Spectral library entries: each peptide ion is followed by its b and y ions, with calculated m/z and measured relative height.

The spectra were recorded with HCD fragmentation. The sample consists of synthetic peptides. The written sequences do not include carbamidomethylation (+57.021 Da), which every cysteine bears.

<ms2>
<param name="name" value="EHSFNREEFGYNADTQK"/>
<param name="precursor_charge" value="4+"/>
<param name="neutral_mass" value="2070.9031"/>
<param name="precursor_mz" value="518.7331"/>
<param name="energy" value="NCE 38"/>
<mzs>147.113 267.109 275.171 308.130 354.141 376.219 386.180 450.702 491.246 515.223 562.283 588.757 617.268 676.326 698.799 771.353 900.396 1029.438 1233.528</mzs>
<intensities>33 100 17 3 13 65 2 19 58 40 49 14 50 37 5 2 3 13 16</intensities>
<ion>"y1" "b2" "y2" "b5²⁺" "b3" "y3" "b6²⁺" "b7²⁺" "y4" "b8²⁺" "y5" "b9²⁺" "b10²⁺" "y6" "b11²⁺" "b6" "b7" "b8" "b10"</ion>
</ms2>

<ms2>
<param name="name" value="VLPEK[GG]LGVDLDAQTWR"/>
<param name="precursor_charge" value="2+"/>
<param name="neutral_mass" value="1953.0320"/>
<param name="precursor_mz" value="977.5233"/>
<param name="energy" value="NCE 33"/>
<mzs>175.119 213.160 361.198 462.246 590.305 661.342 681.393 758.399 776.369 822.921 871.447 889.453 890.467 927.989 1004.480 1103.548 1160.569 1273.654 1515.791 1644.834 1741.887</mzs>
<intensities>6 2 3 5 4 29 2 9 11 2 67 22 5 4 36 12 100 53 8 4 7</intensities>
<ion>"y1" "b2" "y2" "y3" "y4" "y5" "b5" "y12²⁺" "y6" "y13²⁺" "y14²⁺" "y7" "b15²⁺" "y15²⁺" "y8" "y9" "y10" "y11" "y12" "y13" "y14"</ion>
</ms2>

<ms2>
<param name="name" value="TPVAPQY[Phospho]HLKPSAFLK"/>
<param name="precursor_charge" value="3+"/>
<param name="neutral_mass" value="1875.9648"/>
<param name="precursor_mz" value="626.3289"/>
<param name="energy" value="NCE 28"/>
<mzs>147.113 199.108 260.197 283.171 298.176 369.213 407.265 487.710 608.300 642.331 662.387 706.360 754.887 790.405 809.395 839.939 888.466 903.566 1040.625 1283.655</mzs>
<intensities>10 18 5 11 23 18 3 3 3 3 24 3 100 60 2 29 6 3 3 2</intensities>
<ion>"y1" "b2" "y2" "y5²⁺" "b3" "b4" "y3" "b8²⁺" "b10²⁺" "y10²⁺" "y6" "y11²⁺" "y12²⁺" "y13²⁺" "b14²⁺" "y14²⁺" "y15²⁺" "y8" "y9" "y10"</ion>
</ms2>

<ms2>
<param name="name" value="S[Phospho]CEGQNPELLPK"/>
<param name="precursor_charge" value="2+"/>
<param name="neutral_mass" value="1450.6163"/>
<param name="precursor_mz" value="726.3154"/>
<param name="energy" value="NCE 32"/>
<mzs>147.113 244.166 328.036 357.250 457.079 470.334 696.429 810.472 938.531 995.552 1124.595</mzs>
<intensities>12 100 7 22 6 7 41 22 7 45 8</intensities>
<ion>"y1" "y2" "b2" "y3" "b3" "y4" "y6" "y7" "y8" "y9" "y10"</ion>
</ms2>

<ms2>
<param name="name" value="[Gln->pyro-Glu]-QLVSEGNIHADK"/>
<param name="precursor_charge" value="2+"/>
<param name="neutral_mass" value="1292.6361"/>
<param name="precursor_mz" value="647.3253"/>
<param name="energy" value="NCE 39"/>
<mzs>147.113 225.123 262.140 324.192 333.177 377.696 411.224 442.217 470.236 485.733 540.266 583.320 597.288 697.363 711.331 754.384 883.427 961.474 970.459 1069.527</mzs>
<intensities>24 14 29 24 46 4 18 2 100 6 2 18 2 8 2 60 18 1 46 3</intensities>
<ion>"y1" "b2" "y2" "b3" "y3" "y7²⁺" "b4" "y8²⁺" "y4" "y9²⁺" "b5" "y5" "b6" "y6" "b7" "y7" "y8" "b9" "y9" "y10"</ion>
</ms2>

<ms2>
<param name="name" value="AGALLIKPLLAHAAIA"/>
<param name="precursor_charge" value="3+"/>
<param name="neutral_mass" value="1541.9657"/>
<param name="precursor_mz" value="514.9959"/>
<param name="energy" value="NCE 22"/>
<mzs>129.066 200.103 203.139 313.187 426.271 502.816 539.355 553.309 559.358 599.887 615.900 635.406 670.924 672.442 707.961 727.466 736.472 876.530 877.587</mzs>
<intensities>4 5 1 5 9 1 7 1 5 13 10 68 5 7 6 100 8 2 1</intensities>
<ion>"b2" "b3" "y2" "b4" "b5" "y10²⁺" "b6" "y6" "y11²⁺" "b12²⁺" "y12²⁺" "b13²⁺" "b14²⁺" "y13²⁺" "y14²⁺" "b15²⁺" "y15²⁺" "y9" "b9"</ion>
</ms2>

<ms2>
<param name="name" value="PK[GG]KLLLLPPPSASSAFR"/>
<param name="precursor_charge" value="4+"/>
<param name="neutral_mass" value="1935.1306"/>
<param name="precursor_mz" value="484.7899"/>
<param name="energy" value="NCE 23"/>
<mzs>175.119 240.632 284.148 319.666 322.187 339.899 347.734 372.250 393.224 404.276 460.818 480.257 508.762 509.345 557.871 567.289 638.326 649.913 685.432 694.461 725.358 728.948 822.410 920.629</mzs>
<intensities>3 6 18 5 21 10 6 11 45 8 70 62 5 73 29 100 32 31 33 5 33 4 9 17</intensities>
<ion>"y1" "y4²⁺" "y5²⁺" "y6²⁺" "y2" "b8³⁺" "b5²⁺" "b9³⁺" "y3" "b6²⁺" "b7²⁺" "y4" "y10²⁺" "b8²⁺" "b9²⁺" "y5" "y6" "b11²⁺" "b12²⁺" "b5" "y7" "b13²⁺" "y8" "b7"</ion>
</ms2>

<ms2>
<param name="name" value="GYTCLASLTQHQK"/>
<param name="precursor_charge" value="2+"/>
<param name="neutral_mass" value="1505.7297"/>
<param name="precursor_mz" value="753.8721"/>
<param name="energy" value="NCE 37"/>
<mzs>147.113 221.092 275.171 322.140 412.230 482.170 540.289 593.306 595.254 641.337 754.421 841.453 912.490 1025.574 1185.604 1286.652</mzs>
<intensities>9 66 22 28 100 2 18 6 2 45 25 64 88 36 15 7</intensities>
<ion>"y1" "b2" "y2" "b3" "y3" "b4" "y4" "y10²⁺" "b5" "y5" "y6" "y7" "y8" "y9" "y10" "y11"</ion>
</ms2>

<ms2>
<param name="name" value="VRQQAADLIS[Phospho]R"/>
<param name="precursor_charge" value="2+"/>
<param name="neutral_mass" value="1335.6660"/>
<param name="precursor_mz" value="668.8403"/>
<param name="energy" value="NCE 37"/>
<mzs>175.119 256.177 384.235 385.201 512.294 583.331 654.368 769.395 882.479 995.563</mzs>
<intensities>11 10 4 4 3 2 5 100 19 4</intensities>
<ion>"y1" "b2" "b3" "b7²⁺" "b4" "b5" "b6" "b7" "b8" "b9"</ion>
</ms2>

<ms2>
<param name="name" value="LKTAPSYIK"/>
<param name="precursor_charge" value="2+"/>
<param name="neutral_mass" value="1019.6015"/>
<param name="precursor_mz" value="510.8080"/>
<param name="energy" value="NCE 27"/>
<mzs>147.113 242.186 260.197 343.234 414.271 423.260 454.266 510.292 607.345 678.382 761.419 779.430 874.503 907.525</mzs>
<intensities>6 28 3 4 2 2 23 6 22 17 12 100 3 3</intensities>
<ion>"y1" "b2" "y2" "b3" "b4" "y3" "y8²⁺" "y4" "y5" "y6" "b7" "y7" "b8" "y8"</ion>
</ms2>

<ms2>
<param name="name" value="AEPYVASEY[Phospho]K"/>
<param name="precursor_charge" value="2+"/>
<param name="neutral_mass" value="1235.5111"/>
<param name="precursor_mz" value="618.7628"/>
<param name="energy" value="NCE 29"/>
<mzs>147.113 201.087 298.140 390.142 461.203 518.723 560.271 606.217 677.254 718.341 776.323 939.386 1036.439</mzs>
<intensities>3 9 2 8 1 100 2 15 33 2 36 13 29</intensities>
<ion>"y1" "b2" "b3" "y2" "b4" "y8²⁺" "b5" "y4" "y5" "b7" "y6" "y7" "y8"</ion>
</ms2>

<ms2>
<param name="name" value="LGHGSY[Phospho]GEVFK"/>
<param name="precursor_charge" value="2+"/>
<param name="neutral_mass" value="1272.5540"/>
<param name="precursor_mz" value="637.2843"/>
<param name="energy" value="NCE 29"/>
<mzs>147.113 290.160 294.181 308.172 365.193 393.250 441.163 452.225 490.697 552.232 579.314 580.742 695.255 822.343 881.319 909.375 966.397 980.387 1103.456 1127.456 1160.477</mzs>
<intensities>10 4 18 20 4 6 2 2 1 100 3 29 2 3 10 7 46 18 1 10 1</intensities>
<ion>"y1" "y5²⁺" "y2" "b3" "b4" "y3" "b8²⁺" "b5" "b9²⁺" "y9²⁺" "y5" "y10²⁺" "b6" "y6" "b8" "y7" "y8" "b9" "y9" "b10" "y10"</ion>
</ms2>

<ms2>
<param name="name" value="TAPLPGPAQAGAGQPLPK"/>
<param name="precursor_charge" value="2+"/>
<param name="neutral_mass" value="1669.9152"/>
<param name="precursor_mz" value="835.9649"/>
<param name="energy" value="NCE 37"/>
<mzs>147.113 173.092 244.166 270.145 357.250 383.229 454.302 519.291 567.817 596.328 639.382 644.854 701.396 710.420 767.441 838.478 904.489 966.537 1037.574 1134.627 1191.648 1288.701 1401.785</mzs>
<intensities>9 15 100 35 2 3 29 3 9 7 10 47 2 7 31 31 1 15 7 14 14 41 2</intensities>
<ion>"y1" "b2" "y2" "b3" "y3" "b4" "y4" "y11²⁺" "y12²⁺" "y13²⁺" "y6" "y14²⁺" "y15²⁺" "y7" "y8" "y9" "b10" "y10" "y11" "y12" "y13" "y14" "y15"</ion>
</ms2>